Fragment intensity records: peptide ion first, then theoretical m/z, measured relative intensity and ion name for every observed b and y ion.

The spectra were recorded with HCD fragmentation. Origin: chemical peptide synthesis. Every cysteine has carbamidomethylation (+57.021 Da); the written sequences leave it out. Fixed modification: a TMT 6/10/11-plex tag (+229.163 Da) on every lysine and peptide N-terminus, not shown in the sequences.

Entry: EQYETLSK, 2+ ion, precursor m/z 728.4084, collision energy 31
359.2128 100 b1
376.2757 36 y1
463.3078 84 y2
487.2714 70 b2
576.3918 31 y3
650.3347 47 b3
677.4395 72 y4
779.3773 73 b4
806.4821 50 y5
880.4250 37 b5
969.5454 54 y6
993.5090 42 b6
1080.5410 33 b7
1097.6040 65 y7

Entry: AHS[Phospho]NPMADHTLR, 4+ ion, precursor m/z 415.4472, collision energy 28
175.1190 25 y1
219.6367 41 b2++
263.6584 42 y4++
288.2030 29 y2
301.2073 21 b1
303.1359 11 b3++
314.1605 24 y8+++
321.1719 8 y5++
356.6905 14 y6++
360.1574 22 b4++
389.2507 88 y3
408.6838 13 b5++
422.2107 24 y7++
438.2662 30 b2
470.7371 100 y8++
474.2040 9 b6++
526.3096 20 y4
527.7585 6 y9++
641.3365 15 y5
712.3737 27 y6
843.4141 15 y7

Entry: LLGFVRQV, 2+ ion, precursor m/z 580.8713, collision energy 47
118.0863 4 y1
246.1448 8 y2
343.2543 64 b1
402.2459 12 y3
456.3383 33 b2
458.3025 11 b6++
501.3144 5 y4
513.3598 100 b3
648.3828 3 y5
660.4282 71 b4
705.4042 11 y6
759.4966 15 b5
818.4883 15 y7

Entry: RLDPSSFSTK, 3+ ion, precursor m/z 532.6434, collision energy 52
193.6393 55 b1++
250.1813 5 b2++
307.6948 100 b3++
356.2212 2 b4++
376.2757 24 y1
386.2713 16 b1
399.7372 2 b5++
443.2532 1 b6++
477.3234 12 y2
499.3554 5 b2
564.3555 13 y3
614.3823 17 b3
711.4351 2 b4
798.4671 2 b5

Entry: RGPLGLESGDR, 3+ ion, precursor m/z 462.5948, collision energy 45
175.1190 100 y1
193.6393 24 b1++
217.6033 1 y4++
222.1500 8 b2++
270.6764 8 b3++
290.1459 4 y2
327.2184 4 b4++
347.1674 12 y3
355.7292 26 b5++
386.2713 7 b1
412.2712 13 b6++
434.1994 49 y4
443.2928 2 b2
476.7925 15 b7++
520.3085 4 b8++
540.3455 3 b3
548.8193 1 b9++
563.2420 27 y5
606.3327 2 b10++
653.4296 3 b4
676.3260 7 y6
710.4510 15 b5
733.3475 26 y7
823.5352 2 b6
846.4316 7 y8
943.4843 4 y9
952.5778 2 b7
1000.5058 6 y10

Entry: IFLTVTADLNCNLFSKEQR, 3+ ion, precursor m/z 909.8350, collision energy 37
175.1190 31 y1
303.1775 44 y2
343.2543 100 b1
395.2426 2 y4++
432.2201 9 y3
438.7587 4 y5++
490.3227 87 b2
512.2928 6 y6++
568.8349 6 y7++
603.4067 68 b3
625.8564 5 y8++
704.4544 82 b4
705.8717 7 y9++
762.8931 7 y10++
789.4780 8 y4
803.5228 42 b5
819.4352 34 y11++
876.5101 22 y5
876.9487 4 y12++
904.5705 23 b6
912.4672 4 y13++
962.9910 11 y14++
975.6076 7 b7
1012.5253 6 y15++
1023.5784 27 y6
1063.0491 7 y16++
1090.6345 56 b8
1136.6625 14 y7
1193.1254 9 y18++
1203.7186 5 b9
1213.1637 2 b17++
1250.7054 15 y8
1277.1930 4 b18++
1317.7616 4 b10
1410.7361 16 y9
1524.7791 16 y10
1637.8630 14 y11
1752.8900 10 y12
1823.9271 8 y13
1924.9749 11 y14

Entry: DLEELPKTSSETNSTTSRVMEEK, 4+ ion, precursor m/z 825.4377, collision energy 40
345.1971 100 b1
376.2757 49 y1
458.2812 28 b2
505.3183 25 y2
510.7891 4 y6++
554.3051 4 y7++
587.3238 57 b3
634.3609 16 y3
642.3842 12 b7++
692.9080 3 b8++
716.3664 85 b4
736.4241 4 b9++
765.4014 21 y4
779.9401 3 b10++
806.4141 6 y12++
824.1002 5 y18+++
829.4504 32 b5
844.4614 5 b11++
845.4498 6 b19+++
864.4698 10 y5
894.9852 4 b12++
914.4514 3 y14++
952.0067 4 b13++
957.9675 3 y15++
1140.0864 3 b17++

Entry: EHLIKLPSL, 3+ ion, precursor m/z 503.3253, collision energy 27
110.0706 2 imm. H
219.1339 4 y2
248.6395 4 b2++
305.1815 16 b3++
316.1867 54 y3
359.2128 2 b1
361.7236 8 b4++
429.2708 10 y4
496.2717 21 b2
506.8520 3 y7++
540.3525 45 b5++
596.8945 100 b6++
609.3558 10 b3
688.9370 2 b8++
786.5287 10 y5
899.6127 3 y6

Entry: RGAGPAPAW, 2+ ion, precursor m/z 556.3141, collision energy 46
205.0972 54 y1
276.1343 50 y2
286.1793 82 b4++
334.7057 100 b5++
370.2242 58 b6++
373.1870 20 y3
386.2713 34 b1
418.7506 23 b7++
443.2928 9 b2
454.2692 3 b8++
514.3299 13 b3
571.3514 85 b4
668.4041 78 b5
739.4412 84 b6
836.4940 9 b7
907.5311 4 b8